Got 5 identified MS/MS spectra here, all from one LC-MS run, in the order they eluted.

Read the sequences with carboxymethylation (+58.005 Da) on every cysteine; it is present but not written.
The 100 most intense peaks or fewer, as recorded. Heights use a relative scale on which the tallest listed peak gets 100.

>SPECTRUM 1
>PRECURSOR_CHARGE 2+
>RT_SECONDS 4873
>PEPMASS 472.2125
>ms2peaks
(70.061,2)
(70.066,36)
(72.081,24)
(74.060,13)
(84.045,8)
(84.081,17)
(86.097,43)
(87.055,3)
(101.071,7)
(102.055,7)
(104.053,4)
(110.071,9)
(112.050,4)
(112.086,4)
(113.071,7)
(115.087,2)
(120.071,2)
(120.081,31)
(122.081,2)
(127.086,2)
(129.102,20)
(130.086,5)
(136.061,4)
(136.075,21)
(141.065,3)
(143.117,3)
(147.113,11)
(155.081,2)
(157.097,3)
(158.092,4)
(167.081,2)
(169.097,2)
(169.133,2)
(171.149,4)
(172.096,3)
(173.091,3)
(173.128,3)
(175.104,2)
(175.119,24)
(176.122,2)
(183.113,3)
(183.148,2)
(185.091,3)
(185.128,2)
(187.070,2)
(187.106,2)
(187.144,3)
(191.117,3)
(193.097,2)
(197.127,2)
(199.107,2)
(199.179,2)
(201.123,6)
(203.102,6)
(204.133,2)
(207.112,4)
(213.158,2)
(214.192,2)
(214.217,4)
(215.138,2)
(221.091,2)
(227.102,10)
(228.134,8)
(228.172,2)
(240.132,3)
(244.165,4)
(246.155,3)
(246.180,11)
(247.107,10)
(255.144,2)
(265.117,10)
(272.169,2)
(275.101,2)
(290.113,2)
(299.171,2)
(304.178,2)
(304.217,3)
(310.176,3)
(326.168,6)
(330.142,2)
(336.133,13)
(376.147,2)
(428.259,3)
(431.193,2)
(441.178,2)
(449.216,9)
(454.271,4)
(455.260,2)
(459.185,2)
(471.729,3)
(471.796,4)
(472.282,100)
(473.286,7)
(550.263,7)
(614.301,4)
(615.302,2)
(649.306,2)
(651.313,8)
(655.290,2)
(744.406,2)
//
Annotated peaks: 74.060 immonium T; 84.045 immonium E-18; 86.097 immonium L/I; 102.055 a1; 112.086 immonium R-17; 136.075 immonium Y; 158.092 y1-17; 175.119 y1; 176.122 y1 M+1; 265.117 a2; 275.101 b2-18; 336.133 y2; 376.147 b3-18; 449.216 y3; 550.263 y4; 651.313 y5
Matches:
- EYTTICR | 98%
Calculated mass: 942.4117 Da
Precursor mass error: -1.3 ppm

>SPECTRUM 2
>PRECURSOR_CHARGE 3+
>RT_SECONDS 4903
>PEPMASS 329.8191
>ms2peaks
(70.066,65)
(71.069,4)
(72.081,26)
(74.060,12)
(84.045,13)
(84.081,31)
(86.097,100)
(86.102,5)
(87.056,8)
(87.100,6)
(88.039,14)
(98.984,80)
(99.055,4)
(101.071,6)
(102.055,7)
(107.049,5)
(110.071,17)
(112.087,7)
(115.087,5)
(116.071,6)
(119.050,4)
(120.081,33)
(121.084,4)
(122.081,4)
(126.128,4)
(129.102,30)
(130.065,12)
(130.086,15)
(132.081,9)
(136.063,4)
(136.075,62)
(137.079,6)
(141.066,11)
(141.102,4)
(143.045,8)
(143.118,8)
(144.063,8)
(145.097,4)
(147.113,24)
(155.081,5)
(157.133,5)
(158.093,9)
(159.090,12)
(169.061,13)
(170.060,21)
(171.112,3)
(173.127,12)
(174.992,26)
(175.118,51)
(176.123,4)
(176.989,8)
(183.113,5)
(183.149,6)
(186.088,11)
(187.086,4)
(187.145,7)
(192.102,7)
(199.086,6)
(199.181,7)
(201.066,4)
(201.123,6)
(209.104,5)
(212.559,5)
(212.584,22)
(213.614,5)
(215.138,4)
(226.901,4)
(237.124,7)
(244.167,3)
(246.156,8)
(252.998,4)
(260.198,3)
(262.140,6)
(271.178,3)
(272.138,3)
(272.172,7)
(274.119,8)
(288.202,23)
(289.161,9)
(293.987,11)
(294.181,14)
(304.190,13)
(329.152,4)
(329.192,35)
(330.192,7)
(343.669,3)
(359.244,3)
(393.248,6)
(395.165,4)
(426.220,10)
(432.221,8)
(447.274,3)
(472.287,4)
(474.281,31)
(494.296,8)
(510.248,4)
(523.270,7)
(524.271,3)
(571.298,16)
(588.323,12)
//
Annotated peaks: 70.066 immonium P; 71.069 immonium P M+1; 87.056 immonium N; 88.039 a1; 110.071 immonium H; 112.087 immonium R-17; 136.075 immonium Y; 137.079 immonium Y M+1; 158.093 y1-17; 159.090 immonium W; 175.118 y1; 176.123 y1 M+1; 213.614 y3^2; 262.140 y4^2; 272.138 y2-17; 274.119 a2; 289.161 y2; 343.669 y5^2; 426.220 y3; 523.270 y4; 524.271 y4 M+1
Matches:
- DWYPHNR | 95%
Calculated mass: 986.4359 Da
Precursor mass error: -0.4 ppm

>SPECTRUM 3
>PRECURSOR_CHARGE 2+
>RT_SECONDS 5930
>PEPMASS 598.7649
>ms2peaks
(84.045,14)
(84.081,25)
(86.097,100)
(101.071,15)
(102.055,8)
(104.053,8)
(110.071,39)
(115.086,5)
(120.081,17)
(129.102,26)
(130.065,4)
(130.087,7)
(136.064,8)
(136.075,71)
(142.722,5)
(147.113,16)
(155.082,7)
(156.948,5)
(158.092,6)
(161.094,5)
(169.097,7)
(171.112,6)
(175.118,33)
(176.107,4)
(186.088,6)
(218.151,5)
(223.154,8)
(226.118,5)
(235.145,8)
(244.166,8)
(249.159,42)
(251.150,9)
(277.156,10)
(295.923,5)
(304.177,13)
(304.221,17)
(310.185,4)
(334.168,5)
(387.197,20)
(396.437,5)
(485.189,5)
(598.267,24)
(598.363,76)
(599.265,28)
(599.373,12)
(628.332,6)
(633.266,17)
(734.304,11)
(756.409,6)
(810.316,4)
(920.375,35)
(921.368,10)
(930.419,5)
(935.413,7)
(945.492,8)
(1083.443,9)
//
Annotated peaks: 84.045 immonium E-18; 86.097 immonium L/I; 102.055 immonium E; 136.075 immonium Y; 158.092 y1-17; 175.118 y1; 249.159 a2; 277.156 b2; 633.266 y5; 734.304 y6; 920.375 y8; 1083.443 y9
Matches:
- IYGETPEACR | 98%
Calculated mass: 1195.5179 Da
Precursor mass error: -2.2 ppm

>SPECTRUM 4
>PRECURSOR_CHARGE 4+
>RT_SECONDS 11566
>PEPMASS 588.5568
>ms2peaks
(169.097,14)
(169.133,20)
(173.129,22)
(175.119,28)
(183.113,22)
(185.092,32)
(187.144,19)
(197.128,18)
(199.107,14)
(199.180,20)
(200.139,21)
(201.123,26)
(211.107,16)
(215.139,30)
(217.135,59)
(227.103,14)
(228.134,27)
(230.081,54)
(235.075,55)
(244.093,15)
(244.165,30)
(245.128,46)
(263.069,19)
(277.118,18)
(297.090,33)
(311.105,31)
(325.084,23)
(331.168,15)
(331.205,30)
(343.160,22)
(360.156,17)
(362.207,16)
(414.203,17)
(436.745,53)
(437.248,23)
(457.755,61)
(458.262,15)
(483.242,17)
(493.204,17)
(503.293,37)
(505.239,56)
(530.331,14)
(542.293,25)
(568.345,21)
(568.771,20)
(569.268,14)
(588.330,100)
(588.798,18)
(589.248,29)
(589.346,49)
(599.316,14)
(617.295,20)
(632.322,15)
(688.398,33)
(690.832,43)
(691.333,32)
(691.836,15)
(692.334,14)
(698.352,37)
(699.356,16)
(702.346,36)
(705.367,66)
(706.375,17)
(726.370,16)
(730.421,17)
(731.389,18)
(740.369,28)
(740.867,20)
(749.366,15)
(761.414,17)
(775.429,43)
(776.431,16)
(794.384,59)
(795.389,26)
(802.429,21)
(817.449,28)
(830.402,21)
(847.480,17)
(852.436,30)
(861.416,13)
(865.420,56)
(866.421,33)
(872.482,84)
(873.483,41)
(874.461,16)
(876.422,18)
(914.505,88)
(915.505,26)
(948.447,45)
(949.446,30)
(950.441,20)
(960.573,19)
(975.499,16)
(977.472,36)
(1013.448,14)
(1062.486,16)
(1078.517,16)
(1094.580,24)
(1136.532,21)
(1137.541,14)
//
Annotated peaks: 169.097 b2-17; 436.745 y9^2; 437.248 y9^2 M+1; 505.239 b5; 530.331 y5; 568.771 b11^2; 569.268 b11^2 M+1; 617.295 b12^2; 688.398 y7; 690.832 b13^2; 691.333 b13^2 M+1; 691.836 b13^2 M+2; 692.334 b13^2 M+3; 740.369 b14^2; 740.867 b14^2 M+1; 749.366 b7; 775.429 y8; 776.431 y8 M+1; 872.482 y9; 873.483 y9 M+1; 1136.532 b11; 1137.541 b11 M+1
Matches:
- KGFGDPFSGKDPFVPSSAAKPSK | 90%
Calculated mass: 2350.1957 Da
Precursor mass error: +1.0 ppm

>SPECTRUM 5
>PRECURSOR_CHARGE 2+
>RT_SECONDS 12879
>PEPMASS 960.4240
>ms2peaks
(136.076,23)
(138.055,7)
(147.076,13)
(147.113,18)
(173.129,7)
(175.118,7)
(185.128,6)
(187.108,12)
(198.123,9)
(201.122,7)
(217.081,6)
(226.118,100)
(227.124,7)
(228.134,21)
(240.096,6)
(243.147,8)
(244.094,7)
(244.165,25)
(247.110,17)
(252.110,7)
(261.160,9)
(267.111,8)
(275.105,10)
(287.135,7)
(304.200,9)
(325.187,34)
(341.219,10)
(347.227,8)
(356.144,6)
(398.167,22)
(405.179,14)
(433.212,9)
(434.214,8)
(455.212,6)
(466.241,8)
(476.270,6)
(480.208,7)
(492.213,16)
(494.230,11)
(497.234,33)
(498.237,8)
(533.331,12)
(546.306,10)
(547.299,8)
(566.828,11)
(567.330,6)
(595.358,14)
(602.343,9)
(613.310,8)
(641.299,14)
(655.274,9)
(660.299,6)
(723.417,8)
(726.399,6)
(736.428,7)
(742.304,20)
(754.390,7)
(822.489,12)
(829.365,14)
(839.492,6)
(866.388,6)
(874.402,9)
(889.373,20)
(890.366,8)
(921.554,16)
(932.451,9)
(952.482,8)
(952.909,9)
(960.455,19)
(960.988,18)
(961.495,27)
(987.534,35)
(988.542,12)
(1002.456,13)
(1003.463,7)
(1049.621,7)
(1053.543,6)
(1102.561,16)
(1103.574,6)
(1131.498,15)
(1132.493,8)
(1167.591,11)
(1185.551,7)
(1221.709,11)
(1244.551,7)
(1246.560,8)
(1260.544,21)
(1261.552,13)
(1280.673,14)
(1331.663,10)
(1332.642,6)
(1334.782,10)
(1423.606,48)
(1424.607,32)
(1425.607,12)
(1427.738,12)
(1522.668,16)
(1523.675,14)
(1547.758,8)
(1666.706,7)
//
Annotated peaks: 136.076 immonium Y; 147.113 y1; 244.165 y2; 325.187 internal-PQV; 398.167 b4; 405.179 y3; 480.208 b5-17; 492.213 y4; 497.234 b5; 498.237 b5 M+1; 655.274 y5; 660.299 b6; 742.304 y6; 874.402 y14^2; 889.373 y7; 1002.456 y8; 1003.463 y8 M+1; 1131.498 y9; 1132.493 y9 M+1; 1260.544 y10; 1261.552 y10 M+1; 1423.606 y11; 1424.607 y11 M+1; 1425.607 y11 M+2; 1522.668 y12; 1523.675 y12 M+1
Matches:
- GDPQVYEELFSYSCPK | 99%
Calculated mass: 1918.8295 Da
Precursor mass error: +2.1 ppm
Looks chimeric with: LNEHFLNTTDFLDTIK [z=2] - 228.134 b2; 476.270 y4; 641.299 b5; 736.428 y6; 754.390 b6; 1053.543 y9; 1167.591 y10; 1185.551 b10; 1280.673 y11; 1427.738 y12

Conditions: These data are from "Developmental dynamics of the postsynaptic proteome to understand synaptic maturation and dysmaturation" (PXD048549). Organisms in this study: Callithrix jacchus and Mus musculus. The study tracks how the protein composition of the postsynaptic density changes during brain development in mice (2 to 12 weeks) and common marmosets (0 to 24 months) using label-free proteomics of purified postsynaptic density fractions. This dataset holds a single marmoset brain run, so it supports no within-dataset comparison. Sample conditions: health: normal; time: adult; extract: postsynaptic density fraction. Digestion of the proteins employed trypsin. MS instrument: Q Exactive HF-X | fragmentation: HCD.